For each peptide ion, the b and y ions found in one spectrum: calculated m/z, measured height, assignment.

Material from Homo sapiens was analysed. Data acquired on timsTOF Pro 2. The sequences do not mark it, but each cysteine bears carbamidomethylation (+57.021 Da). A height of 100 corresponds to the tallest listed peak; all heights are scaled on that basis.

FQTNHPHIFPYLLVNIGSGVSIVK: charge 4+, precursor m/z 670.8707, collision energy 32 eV
359.27 42 y3
431.70 64 b7^2
446.30 43 y4
545.37 34 y5
561.78 62 b9^2
602.39 46 y6
689.42 53 y7
691.84 61 b11^2
746.44 100 y8
748.38 44 b12^2
804.92 54 b13^2
854.45 66 b14^2
859.52 28 y9
911.48 58 b15^2
973.57 46 y10
975.48 48 b8
1122.55 60 b9
1267.68 14 b23^2
1495.75 30 b12

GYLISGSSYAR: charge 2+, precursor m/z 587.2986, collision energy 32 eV
221.09 51 b2
334.18 61 b3
447.26 32 b4
496.25 49 y4
534.29 25 b5
583.28 45 y5
640.30 85 y6
727.34 100 y7
840.42 53 y8
953.51 39 y9

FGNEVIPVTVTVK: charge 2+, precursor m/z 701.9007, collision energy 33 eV
319.14 100 b3
448.18 60 b4
547.25 51 b5
660.34 48 b6
743.47 61 y7
856.55 51 y8
955.62 46 y9
1084.66 54 y10
1157.62 49 b11
1255.73 35 y12

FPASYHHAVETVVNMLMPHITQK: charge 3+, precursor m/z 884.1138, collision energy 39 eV
456.21 73 b8^2
505.75 61 b9^2
549.79 63 y9^2
566.26 7 b5
570.27 65 b10^2
620.79 72 b11^2
670.33 96 b12^2
719.86 92 b13^2
723.41 100 y6
776.88 86 b14^2
842.40 88 b15^2
854.46 63 y7
898.94 65 b16^2
964.46 63 b17^2
967.54 63 y8
1098.58 40 y9
1138.06 43 b20^2
1212.62 7 y10
1311.69 24 y11

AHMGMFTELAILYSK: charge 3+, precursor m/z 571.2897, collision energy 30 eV
234.14 7 y2
397.17 55 b4
397.21 100 y3
453.19 61 b8^2
510.29 41 y4
528.21 54 b5
623.38 51 y5
675.27 53 b6
694.41 66 y6
776.32 20 b7
807.50 40 y7
905.36 48 b8
936.54 37 y8
1018.45 41 b9
1089.49 14 b10

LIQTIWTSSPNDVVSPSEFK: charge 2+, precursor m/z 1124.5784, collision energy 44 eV
294.18 100 y2
456.28 81 b4
569.37 90 b5
607.31 81 y5
694.34 22 y6
755.45 25 b6
856.49 71 b7
1030.56 75 b9
1127.61 8 b10
1218.60 62 y11
1305.63 35 y12
1356.68 62 b12
1392.66 29 y13
1493.71 68 y14
1554.82 30 b14
1679.79 23 y15

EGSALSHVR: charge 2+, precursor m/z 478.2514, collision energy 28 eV
274.10 100 b3
274.19 51 y2
498.28 52 y4
611.36 40 y5
682.40 63 y6
769.43 56 y7

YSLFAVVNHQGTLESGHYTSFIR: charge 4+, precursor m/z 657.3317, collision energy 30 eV
623.35 34 y5
786.41 100 y6
798.39 99 y14^2
980.49 78 y8
1058.53 71 y19^2
1067.53 58 y9
1309.65 72 y11

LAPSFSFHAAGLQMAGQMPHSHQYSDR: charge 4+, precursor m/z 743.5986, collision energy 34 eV
377.18 6 y3
540.24 64 y4
563.75 100 y9^2
664.34 82 b13^2
668.30 42 y5
721.82 64 y12^2
757.33 62 y13^2
822.85 65 y14^2
886.88 72 y15^2
892.39 44 y7
943.43 92 y16^2
958.48 73 b9
971.94 44 y17^2
1007.45 72 y18^2
1029.45 73 y8
1042.97 73 y19^2
1111.50 69 y20^2
1126.50 50 y9
1199.62 55 b12

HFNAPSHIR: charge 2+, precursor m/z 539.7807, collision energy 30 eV
285.13 49 b2
470.21 49 b4
609.35 49 y5
680.38 40 y6
794.43 100 y7
941.50 29 y8

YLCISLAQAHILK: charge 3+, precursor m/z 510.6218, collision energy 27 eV
373.28 85 y3
437.19 59 b3
490.80 99 y9^2
510.34 79 y4
627.36 100 y11^2
709.44 44 y6
750.39 59 b6
780.47 46 y7
980.59 63 y9
1093.67 28 y10